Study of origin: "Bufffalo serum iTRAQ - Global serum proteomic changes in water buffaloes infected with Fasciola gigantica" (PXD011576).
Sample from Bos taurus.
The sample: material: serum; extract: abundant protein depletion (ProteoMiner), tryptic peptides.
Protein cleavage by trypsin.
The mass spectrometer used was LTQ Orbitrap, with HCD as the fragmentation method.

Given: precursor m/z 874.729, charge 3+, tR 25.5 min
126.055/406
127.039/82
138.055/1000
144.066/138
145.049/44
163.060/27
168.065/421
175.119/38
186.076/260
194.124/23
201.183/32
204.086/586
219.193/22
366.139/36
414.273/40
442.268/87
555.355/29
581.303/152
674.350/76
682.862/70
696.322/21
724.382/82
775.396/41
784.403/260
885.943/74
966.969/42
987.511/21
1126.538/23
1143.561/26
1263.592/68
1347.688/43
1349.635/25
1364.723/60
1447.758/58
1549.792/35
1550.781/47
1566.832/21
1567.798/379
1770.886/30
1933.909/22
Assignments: HexNAc fragment at 138.055; HexNAc fragment at 144.066; HexNAc-2H2O at 168.065; y1 at 175.119; HexNAc-H2O at 186.076; HexNAc at 204.086; HexHexNAc at 366.139; a1 at 414.273; b1 at 442.268; b2 at 555.355; y5 at 581.303; Y0 2+ at 682.862; Y1 2+ at 784.403; Y2 2+ at 885.943; Y3 2+ at 966.969; Y0 at 1364.723; Y1 at 1567.798; Y2 at 1770.886
ID: [iTRAQ8plex]-HLN[Glycan:HexNAc3Hex4]DTFSAR (probable)
Molecular formula: C100[13C]7H172N21[15N]O53
Intensity explained: 75%
Bonds covered: 4 of 8
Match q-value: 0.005
Neutral mass: 2621.165 Da
Order not fixed by the main ion series: N3-D4, T5-A8